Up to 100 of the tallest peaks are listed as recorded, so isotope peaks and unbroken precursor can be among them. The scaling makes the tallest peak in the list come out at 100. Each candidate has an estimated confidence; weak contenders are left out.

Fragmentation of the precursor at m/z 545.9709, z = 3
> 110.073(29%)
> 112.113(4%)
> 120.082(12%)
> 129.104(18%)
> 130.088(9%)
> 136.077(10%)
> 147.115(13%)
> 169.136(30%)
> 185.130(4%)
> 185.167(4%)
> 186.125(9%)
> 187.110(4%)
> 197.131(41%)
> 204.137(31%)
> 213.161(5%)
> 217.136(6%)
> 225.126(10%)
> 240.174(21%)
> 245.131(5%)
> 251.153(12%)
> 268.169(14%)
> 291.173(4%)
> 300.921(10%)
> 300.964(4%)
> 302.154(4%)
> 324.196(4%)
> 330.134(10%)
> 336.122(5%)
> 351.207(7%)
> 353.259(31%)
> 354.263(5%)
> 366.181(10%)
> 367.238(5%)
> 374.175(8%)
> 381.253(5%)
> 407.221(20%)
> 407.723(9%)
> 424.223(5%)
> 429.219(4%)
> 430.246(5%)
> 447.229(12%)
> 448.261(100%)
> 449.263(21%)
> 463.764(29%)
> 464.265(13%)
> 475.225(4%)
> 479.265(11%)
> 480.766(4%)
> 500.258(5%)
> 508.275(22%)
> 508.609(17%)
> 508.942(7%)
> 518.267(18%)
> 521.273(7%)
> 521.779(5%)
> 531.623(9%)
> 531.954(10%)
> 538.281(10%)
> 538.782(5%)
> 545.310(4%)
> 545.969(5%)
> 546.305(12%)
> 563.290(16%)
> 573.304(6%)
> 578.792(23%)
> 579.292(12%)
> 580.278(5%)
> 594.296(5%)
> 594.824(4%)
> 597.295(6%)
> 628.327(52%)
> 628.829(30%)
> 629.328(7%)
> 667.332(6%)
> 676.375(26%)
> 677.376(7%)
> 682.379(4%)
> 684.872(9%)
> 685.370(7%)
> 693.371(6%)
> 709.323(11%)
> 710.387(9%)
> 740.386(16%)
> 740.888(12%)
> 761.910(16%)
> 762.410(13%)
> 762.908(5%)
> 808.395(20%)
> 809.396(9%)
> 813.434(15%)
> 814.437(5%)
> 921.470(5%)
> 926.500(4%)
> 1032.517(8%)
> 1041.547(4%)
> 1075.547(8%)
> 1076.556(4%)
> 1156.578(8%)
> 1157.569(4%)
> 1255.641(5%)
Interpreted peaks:
- 147.115: y1 +K
- 204.137: y2 +G
- 351.207: y3 +F
- 448.261: y4 +P
- 563.290: y5 +D
- 676.375: y6 +L
- 813.434: y7 +H
- 407.221: y7 2+
- 463.764: y8 2+ +L
- 1041.547: y9 +D
- 521.273: y9 2+
- 1156.578: y10 +D
- 578.792: y10 2+
- 1255.641: y11 +V
- 628.327: y11 2+
- 684.872: y12 2+ +I
- 761.910: y14 2+ +AT[Dehydrated]
- 508.275: y14 3+
- 185.130: b2 +LA
- 268.169: b3 +T[Dehydrated]
- 381.253: b4 +I
- 710.387: b7 +VDD
- 480.766: b9 2+ +LH
- 594.824: b11 2+ +LD
- 129.104: y1-H2O
- 130.088: y1-NH3
- 186.125: y2-H2O
- 187.110: y2-NH3
- 240.174: a3
- 353.259: a4
- 545.969: precursor 3+
- 169.136: int(T[Dehydrated]I-CO)
- 185.167: int(IV-CO)
- 197.131: int(T[Dehydrated]I)
- 213.161: int(IV)
- 217.136: int(PF-CO)
- 245.131: int(PF)
- 251.153: int(LH)
- 302.154: int(PFG)
- 330.134: int(VDD)
- 366.181: int(DLH)
- 367.238: int(AT[Dehydrated]IV)
- 479.265: int(DLHL)
- 110.073: imm. H
- 120.082: imm. F
- 354.263: a4 isotope
- 407.723: y7 2+ isotope
- 449.263: y4 isotope
- 464.265: y8 2+ isotope
- 508.609: y14 3+ isotope
- 508.942: y14 3+ 2nd isotope
- 521.779: y9 2+ isotope
- 579.292: y10 2+ isotope
- 628.829: y11 2+ isotope
- 629.328: y11 2+ 2nd isotope
- 677.376: y6 isotope
- 685.370: y12 2+ isotope
- 762.410: y14 2+ isotope
- 762.908: y14 2+ 2nd isotope
- 814.437: y7 isotope
Ranked matches:
1. LAT[Dehydrated]IVDDLHLDPFGK [very likely, 90%]
Mods: dehydration on T3; Chemical formula: C76H118N18O22; Intensity explained: 75%; Bonds covered: 14 of 14; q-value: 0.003; Precursor neutral mass: 1634.891 Da

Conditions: Sample conditions: material: bacterial cells; medium: meat simulation medium; time: exponential growth phase. The proteins had been digested by trypsin. Instrument: Q Exactive HF-X; fragmentation: HCD.